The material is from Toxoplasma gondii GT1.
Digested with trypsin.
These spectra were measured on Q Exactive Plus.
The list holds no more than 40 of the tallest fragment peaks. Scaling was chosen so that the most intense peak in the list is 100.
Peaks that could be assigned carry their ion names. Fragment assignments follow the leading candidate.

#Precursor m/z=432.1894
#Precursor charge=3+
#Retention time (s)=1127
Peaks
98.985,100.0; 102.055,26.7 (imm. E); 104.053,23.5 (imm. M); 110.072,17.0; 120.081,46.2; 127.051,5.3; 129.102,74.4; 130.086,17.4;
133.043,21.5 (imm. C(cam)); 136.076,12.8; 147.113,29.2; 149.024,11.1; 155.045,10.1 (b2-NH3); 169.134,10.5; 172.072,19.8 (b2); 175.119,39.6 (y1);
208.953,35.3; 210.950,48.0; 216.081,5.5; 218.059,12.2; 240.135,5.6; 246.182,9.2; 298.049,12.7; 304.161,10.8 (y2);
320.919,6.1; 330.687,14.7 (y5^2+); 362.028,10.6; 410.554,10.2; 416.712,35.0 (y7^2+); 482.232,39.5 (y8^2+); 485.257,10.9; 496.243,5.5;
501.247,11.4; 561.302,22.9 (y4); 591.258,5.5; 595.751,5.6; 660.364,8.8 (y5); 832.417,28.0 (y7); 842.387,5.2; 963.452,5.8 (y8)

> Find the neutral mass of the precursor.
With 1.00728 as the proton mass, (m/z − 1.00728) × 3 = 1293.546 Da.

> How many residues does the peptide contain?
11 residues in total.

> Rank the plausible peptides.
NGC(cam)MGDVEKER
How sure: very strong

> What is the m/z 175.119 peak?
Identity of m/z 175.119: y1 - the last residue (R), charge 1+.

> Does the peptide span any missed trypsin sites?
Yes: after K9 (1 in all).

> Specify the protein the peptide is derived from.
Glucosephosphate-mutase GPM1 (TGGT1_285980B, S7UP20), residues 114 to 124.